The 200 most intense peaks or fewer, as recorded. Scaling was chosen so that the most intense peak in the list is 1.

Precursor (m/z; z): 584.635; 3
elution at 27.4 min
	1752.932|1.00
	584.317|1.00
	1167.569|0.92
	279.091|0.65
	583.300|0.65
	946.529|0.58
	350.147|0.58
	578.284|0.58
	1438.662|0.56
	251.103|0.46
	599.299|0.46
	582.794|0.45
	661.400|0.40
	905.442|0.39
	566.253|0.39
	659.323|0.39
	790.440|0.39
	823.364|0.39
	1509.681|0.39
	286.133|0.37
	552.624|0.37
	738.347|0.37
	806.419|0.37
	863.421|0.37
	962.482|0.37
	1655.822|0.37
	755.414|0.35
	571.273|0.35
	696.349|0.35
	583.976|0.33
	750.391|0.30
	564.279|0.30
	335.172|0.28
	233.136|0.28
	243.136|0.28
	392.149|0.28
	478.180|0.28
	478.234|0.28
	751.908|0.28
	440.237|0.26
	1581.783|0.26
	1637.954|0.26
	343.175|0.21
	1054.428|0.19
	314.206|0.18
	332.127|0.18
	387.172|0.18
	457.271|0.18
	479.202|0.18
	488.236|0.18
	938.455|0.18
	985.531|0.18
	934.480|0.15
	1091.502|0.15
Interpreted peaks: y6 661.400; y7 +E 790.440; y9 +GV 946.529; b6 659.323; b8 +FG 863.421; b9 +V 962.482
Best candidate: GKDC(cam)VVFGVENIVTSK
Reliability: 90%
Also possible: none in contention
Modifications: carbamidomethylation on C4 | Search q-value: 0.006 | Source protein: Peptidase, T1 family (X801_05183, A0A1S8WWW0) | Protein positions: 35-50 | Species: Opisthorchis viverrini | Order taken from the database: G1-V6, N11-K16

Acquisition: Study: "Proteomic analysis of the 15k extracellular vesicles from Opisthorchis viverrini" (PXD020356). Organism of origin: Opisthorchis viverrini. Conditions of this sample: material: extracellular vesicles pelleting at 15,000 g (microvesicles); extract: EV cargo (luminal) proteins. The protease used was trypsin. The instrument used was TripleTOF 6600.